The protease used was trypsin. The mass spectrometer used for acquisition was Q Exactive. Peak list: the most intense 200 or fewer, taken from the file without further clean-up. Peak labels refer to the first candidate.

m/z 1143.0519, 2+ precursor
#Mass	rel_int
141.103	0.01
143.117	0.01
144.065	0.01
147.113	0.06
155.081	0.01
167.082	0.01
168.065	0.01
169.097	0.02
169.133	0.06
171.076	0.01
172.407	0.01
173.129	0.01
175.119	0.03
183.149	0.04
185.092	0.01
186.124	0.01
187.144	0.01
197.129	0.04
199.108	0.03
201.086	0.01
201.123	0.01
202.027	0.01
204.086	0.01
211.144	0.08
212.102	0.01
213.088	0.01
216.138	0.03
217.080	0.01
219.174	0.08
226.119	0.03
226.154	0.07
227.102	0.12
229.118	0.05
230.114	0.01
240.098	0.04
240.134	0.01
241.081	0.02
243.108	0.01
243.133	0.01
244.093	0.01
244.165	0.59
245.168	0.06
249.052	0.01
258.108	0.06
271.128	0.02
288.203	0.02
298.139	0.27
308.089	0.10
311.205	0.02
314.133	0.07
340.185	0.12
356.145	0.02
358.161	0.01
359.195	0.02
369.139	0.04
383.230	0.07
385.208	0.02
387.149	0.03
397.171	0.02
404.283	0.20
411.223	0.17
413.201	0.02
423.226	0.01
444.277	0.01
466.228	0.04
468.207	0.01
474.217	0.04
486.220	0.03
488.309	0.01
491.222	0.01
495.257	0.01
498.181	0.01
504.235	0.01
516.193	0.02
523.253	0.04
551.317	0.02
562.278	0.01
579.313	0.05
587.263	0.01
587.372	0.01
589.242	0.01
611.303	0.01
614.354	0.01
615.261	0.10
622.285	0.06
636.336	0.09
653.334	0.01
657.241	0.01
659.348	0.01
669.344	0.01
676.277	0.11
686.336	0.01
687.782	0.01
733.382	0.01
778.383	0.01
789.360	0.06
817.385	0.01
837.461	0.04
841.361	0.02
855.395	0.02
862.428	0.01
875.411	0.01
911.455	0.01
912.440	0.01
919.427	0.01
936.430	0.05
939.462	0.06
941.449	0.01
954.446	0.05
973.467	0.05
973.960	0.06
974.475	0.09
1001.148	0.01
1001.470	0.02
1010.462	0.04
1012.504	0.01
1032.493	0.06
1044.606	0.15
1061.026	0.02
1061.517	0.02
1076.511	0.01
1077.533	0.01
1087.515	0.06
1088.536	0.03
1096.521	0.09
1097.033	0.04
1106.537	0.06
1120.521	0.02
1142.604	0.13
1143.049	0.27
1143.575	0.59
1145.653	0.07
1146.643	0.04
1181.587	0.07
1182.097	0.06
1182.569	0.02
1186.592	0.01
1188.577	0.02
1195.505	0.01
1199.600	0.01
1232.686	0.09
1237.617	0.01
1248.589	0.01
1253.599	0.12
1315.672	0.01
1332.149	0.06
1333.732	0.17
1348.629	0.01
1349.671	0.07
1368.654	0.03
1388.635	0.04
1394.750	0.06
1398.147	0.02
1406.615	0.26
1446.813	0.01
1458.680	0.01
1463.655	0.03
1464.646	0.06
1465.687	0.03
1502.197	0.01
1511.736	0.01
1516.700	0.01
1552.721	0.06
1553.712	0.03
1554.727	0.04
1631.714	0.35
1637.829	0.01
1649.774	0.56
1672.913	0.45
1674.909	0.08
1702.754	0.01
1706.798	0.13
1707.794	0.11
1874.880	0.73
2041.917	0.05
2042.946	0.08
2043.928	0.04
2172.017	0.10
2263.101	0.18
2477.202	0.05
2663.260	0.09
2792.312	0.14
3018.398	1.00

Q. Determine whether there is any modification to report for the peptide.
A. No modifications to list.

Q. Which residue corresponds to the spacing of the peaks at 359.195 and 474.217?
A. The step is 115.022; aspartate (D) has residue mass 115.027 and matches it.

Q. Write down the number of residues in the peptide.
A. Residue count: 22.

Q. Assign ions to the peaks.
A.
ion	m/z
y1 +K	147.113
y2 +P	244.165
y3 +D	359.195
y4 +D	474.217
y5 +D	589.242
y6 +S	676.277
y7 +L	789.360
y8 +F	936.430
y10 +GL	1106.537
y11 +F	1253.599
y14 +PSD	1552.721
y15 +P	1649.774
y16 +G	1706.798
y18 +PA	1874.880
y19^2 +A	973.467
y21 +PE	2172.017
b2 +IP	211.144
b3 +E	340.185
b4 +A	411.223
b6 +PA	579.313
b7 +G	636.336
b8 +P	733.382
b11 +PSD	1032.493
b14 +FGL	1349.671
b20	2041.917
y2-H2O	226.154
y10-H2O	1088.536
a2	183.149
a4	383.230
a6	551.317
parent^2	1143.049
int. PAG	226.119
int. APA	240.134
int. PEA	298.139
int. PPSD	397.171
int. PEAPA	466.228
int. PEAPAG	523.253
y2 isotope	245.168
y19^2 isotope	973.960
y14 isotope	1553.712
y14 2nd isotope	1554.727
y16 isotope	1707.794

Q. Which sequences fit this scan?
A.
1. IPEAPAGPPSDFGLFLSDDDPK: 0.99

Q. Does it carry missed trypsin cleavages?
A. No.